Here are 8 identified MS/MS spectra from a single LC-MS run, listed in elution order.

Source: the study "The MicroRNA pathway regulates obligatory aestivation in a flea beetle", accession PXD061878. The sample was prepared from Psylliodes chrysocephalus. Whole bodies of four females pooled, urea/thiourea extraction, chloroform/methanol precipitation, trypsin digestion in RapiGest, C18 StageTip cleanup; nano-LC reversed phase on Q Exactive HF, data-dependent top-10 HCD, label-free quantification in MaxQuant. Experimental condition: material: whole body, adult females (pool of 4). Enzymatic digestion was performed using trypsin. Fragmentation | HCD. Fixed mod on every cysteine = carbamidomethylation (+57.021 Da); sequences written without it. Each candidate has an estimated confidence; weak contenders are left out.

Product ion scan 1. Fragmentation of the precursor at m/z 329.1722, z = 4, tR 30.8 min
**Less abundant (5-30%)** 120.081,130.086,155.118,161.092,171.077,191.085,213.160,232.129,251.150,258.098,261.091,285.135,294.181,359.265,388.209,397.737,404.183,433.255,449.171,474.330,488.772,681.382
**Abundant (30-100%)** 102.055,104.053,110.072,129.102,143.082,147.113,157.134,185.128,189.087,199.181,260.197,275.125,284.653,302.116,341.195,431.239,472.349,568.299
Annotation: 147.113 y1 +K, 294.181 y2 +F, 431.239 y3 +H, 568.299 y4 +H, 284.653 y4++, 681.382 y5 +I, 341.195 y5++, 397.737 y6++ +L, 433.255 y7++ +A, 189.087 b2 +TS, 449.171 b4 +ME, 129.102 y1-H2O, 130.086 y1-NH3, 488.772 y8-H2O++, 171.077 b2-H2O, 302.116 b3-H2O, 161.092 a2, 157.134 int. AL-CO, 185.128 int. AL, 251.150 int. IH, 261.091 int. ME, 275.125 int. HH, 285.135 int. HF, 388.209 int. IHH, 102.055 E immonium, 104.053 M immonium, 110.072 H immonium, 120.081 F immonium
Possible peptides: {"TSMEALIHHFK": "secure, 99%"}
PTMs: none | Bond coverage: 8 of 10 | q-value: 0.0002 | Protein: Complex I-49kD (PSYICH_LOCUS192, A0A9P0CHT5) | Protein positions: 375-385 | Measured neutral mass: 1312.660 Da

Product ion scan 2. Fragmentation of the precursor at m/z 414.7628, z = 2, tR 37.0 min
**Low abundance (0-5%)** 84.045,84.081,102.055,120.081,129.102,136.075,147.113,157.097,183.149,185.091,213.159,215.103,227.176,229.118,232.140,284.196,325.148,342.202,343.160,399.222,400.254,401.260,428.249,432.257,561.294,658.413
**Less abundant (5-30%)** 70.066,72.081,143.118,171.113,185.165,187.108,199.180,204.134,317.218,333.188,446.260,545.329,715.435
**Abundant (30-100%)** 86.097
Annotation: 147.113 y1 +K, 204.134 y2 +G, 317.218 y3 +L, 446.260 y4 +E, 545.329 y5 +V, 658.413 y6 +L, 715.435 y7 +G, 171.113 b2 +LG, 284.196 b3 +L, 129.102 y1-H2O, 187.108 y2-NH3, 428.249 y4-H2O, 143.118 a2, 185.165 int. LV-CO, 213.159 int. LV, 229.118 int. VE, 342.202 int. LVE, 399.222 int. GLVE, 72.081 V immonium, 84.045 E-H2O immonium, 84.081 K-NH3 immonium, 86.097 L/I immonium, 102.055 E immonium
Possible peptides: {"LGLVELGK": "secure, 99%"}
PTMs: none | Bond coverage: 7 of 7 | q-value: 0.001 | Protein: Bifunctional purine biosynthesis protein ATIC (PSYICH_LOCUS1701, A0A9P0CFK2) | Protein positions: 17-24 | Measured neutral mass: 827.511 Da

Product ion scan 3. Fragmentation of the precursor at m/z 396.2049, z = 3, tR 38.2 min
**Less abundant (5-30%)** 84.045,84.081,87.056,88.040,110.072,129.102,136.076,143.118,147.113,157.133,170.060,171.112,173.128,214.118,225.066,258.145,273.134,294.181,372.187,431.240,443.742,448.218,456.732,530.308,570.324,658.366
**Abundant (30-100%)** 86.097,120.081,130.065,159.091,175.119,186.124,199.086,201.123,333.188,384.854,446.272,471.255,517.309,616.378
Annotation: 147.113 y1 +K, 294.181 y2 +F, 431.240 y3 +H, 530.308 y4 +V, 658.366 y5 +Q, 443.742 y7++ +DI, 129.102 y1-H2O, 87.056 a1, 273.134 a2, 84.045 Q-NH3 immonium, 84.081 K-NH3 immonium, 86.097 L/I immonium, 88.040 D immonium, 110.072 H immonium, 120.081 F immonium, 159.091 W immonium
Possible peptides: {"NWDIQVHFK": "secure, 99%"}
PTMs: none | Bond coverage: 6 of 8 | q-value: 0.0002 | Protein: L-type lectin-like domain-containing protein (PSYICH_LOCUS15110, A0A9P0D757) | Protein positions: 87-95 | Measured neutral mass: 1185.593 Da

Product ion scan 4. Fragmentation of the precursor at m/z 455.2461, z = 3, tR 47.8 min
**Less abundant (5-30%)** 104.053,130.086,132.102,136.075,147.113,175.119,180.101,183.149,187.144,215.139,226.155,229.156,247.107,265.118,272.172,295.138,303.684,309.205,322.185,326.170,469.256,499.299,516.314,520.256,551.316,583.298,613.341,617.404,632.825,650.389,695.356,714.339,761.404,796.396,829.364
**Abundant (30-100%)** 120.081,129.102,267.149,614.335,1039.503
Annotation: 175.119 y1 +R, 322.185 y2 +F, 469.256 y3 +F, 583.298 y4 +N, 714.339 y5 +M, 829.364 y6 +D, 1039.503 y8 +PL, 520.256 y8++, 632.825 y10++ +PK, 650.389 b6, 226.155 int. PK, 326.170 int. PLD, 551.316 int. PKPLD, 104.053 M immonium, 120.081 F immonium
Possible peptides: {"VPKPLDMNFFR": "secure, 99%"}
PTMs: none | Bond coverage: 8 of 10 | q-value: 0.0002 | Protein: Uncharacterized protein (PSYICH_LOCUS6210, A0A9P0CUT5) | Protein positions: 661-671 | Measured neutral mass: 1362.716 Da

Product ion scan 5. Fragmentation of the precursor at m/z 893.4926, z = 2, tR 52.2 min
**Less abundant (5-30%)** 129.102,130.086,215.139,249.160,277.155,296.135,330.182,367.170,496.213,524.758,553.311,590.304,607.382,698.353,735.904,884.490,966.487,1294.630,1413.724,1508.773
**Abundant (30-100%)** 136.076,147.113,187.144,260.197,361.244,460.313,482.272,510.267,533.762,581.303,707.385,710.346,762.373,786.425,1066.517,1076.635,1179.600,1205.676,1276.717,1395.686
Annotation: 147.113 y1 +K, 260.197 y2 +I, 460.313 y4 +SI, 607.382 y5 +F, 1076.635 y10, 1205.676 y11 +E, 1276.717 y12 +A, 707.385 y13++ +H, 735.904 y14++ +G, 786.425 y15++ +T, 215.139 b2 +TI, 510.267 b5 +TGH, 581.303 b6 +A, 710.346 b7 +E, 1066.517 b11, 533.762 b11++, 1179.600 b12 +L, 590.304 b12++, 129.102 y1-H2O, 130.086 y1-NH3, 524.758 b11-H2O++, 1395.686 b14-H2O, 698.353 b14-H2O++, 1508.773 b15-H2O, 187.144 a2, 482.272 a5, 553.311 a6, 884.490 prec-H2O++, 296.135 int. TGH, 367.170 int. TGHA
Possible peptides: {"TITGHAEPTSALFSIIK": "secure, 99%"}
PTMs: none | Bond coverage: 11 of 16 | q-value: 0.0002 | Protein: Uncharacterized protein (PSYICH_LOCUS14928, A0A9P0GMS7) | Protein positions: 324-340 | Measured neutral mass: 1784.971 Da

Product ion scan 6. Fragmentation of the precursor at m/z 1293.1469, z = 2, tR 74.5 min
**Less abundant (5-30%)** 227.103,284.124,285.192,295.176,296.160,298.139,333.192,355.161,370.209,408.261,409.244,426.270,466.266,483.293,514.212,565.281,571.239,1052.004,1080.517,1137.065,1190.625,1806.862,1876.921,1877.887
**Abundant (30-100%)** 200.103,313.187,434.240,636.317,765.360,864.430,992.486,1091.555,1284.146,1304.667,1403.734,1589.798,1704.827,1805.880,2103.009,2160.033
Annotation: 333.192 y2 +WK, 434.240 y3 +T, 565.281 y4 +M, 636.317 y5 +A, 765.360 y6 +E, 864.430 y7 +V, 992.486 y8 +Q, 1091.555 y9 +V, 1190.625 y10 +V, 1304.667 y11 +N, 1403.734 y12 +V, 1589.798 y14 +GE, 1704.827 y15 +D, 1805.880 y16 +T, 1876.921 y17 +A, 2103.009 y19 +PE, 1052.004 y19++, 2160.033 y20 +G, 1080.517 y20++, 1137.065 y21++ +L, 200.103 b2 +QA, 313.187 b3 +L, 426.270 b4 +L, 483.293 b5 +G, 295.176 b3-H2O, 296.160 b3-NH3, 408.261 b4-H2O, 409.244 b4-NH3, 466.266 b5-NH3, 285.192 a3, 1284.146 prec-H2O++, 227.103 int. PE, 284.124 int. GPE, 298.139 int. PEA, 355.161 int. GPEA, 514.212 int. PEATD, 571.239 int. PEATDG
Possible peptides: {"QALLGPEATDGEVNVVQVEAMTWK": "secure, 99%"}
PTMs: none | Bond coverage: 19 of 23 | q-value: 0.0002 | Protein: Nucleoplasmin core domain-containing protein (PSYICH_LOCUS2495, A0A9P0G814) | Protein positions: 93-116 | Measured neutral mass: 2584.279 Da

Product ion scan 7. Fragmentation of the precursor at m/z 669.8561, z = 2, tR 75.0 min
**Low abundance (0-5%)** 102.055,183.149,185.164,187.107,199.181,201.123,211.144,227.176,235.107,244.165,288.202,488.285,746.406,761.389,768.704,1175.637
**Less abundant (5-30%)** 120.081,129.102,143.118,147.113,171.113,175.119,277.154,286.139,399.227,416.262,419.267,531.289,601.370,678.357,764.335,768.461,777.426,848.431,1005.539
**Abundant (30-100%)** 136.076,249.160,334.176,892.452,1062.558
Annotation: 175.119 y1 +R, 288.202 y2 +L, 416.262 y3 +Q, 531.289 y4 +D, 678.357 y5 +F, 777.426 y6 +V, 892.452 y7 +D, 1005.539 y8 +L, 1062.558 y9 +G, 1175.637 y10 +L, 277.154 b2 +YL, 334.176 b3 +G, 249.160 a2, 143.118 int. LG-CO, 171.113 int. LG, 286.139 int. GLD, 399.227 int. LGLD, 120.081 F immonium, 136.076 Y immonium
Possible peptides: {"YLGLDVFDQLR": "secure, 99%"}
PTMs: none | Bond coverage: 10 of 10 | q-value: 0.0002 | Protein: Nidogen (PSYICH_LOCUS5710, A0A9P0GBN4) | Protein positions: 408-418 | Measured neutral mass: 1337.698 Da

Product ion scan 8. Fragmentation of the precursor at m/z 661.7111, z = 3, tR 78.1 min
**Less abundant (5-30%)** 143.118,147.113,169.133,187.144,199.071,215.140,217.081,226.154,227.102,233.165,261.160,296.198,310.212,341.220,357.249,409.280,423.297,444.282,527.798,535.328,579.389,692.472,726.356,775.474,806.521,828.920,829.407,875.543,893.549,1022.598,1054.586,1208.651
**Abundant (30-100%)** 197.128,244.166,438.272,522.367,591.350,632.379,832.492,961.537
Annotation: 147.113 y1 +K, 244.166 y2 +P, 357.249 y3 +L, 444.282 y4 +S, 591.350 y5 +F, 775.474 y7 +LA, 832.492 y8 +G, 961.537 y9 +E, 197.128 b2 +VP, 296.198 b3 +V, 409.280 b4 +L, 522.367 b5 +I, 579.389 b6 +G, 692.472 b7 +I, 806.521 b8 +N, 893.549 b9 +S, 1022.598 b10 +E, 1208.651 b12 +EG, 226.154 y2-H2O, 875.543 b9-H2O, 169.133 a2, 199.071 int. SE-H2O, 217.081 int. SE, 310.212 int. PVL, 423.297 int. PVLI
Possible peptides: {"VPVLIGINSEEGLAFSLPK": "probable, 95%"}
PTMs: none | Bond coverage: 16 of 18 | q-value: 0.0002 | Protein: Carboxylic ester hydrolase (PSYICH_LOCUS13449, A0A9P0GKW7) | Protein positions: 320-338 | Measured neutral mass: 1982.111 Da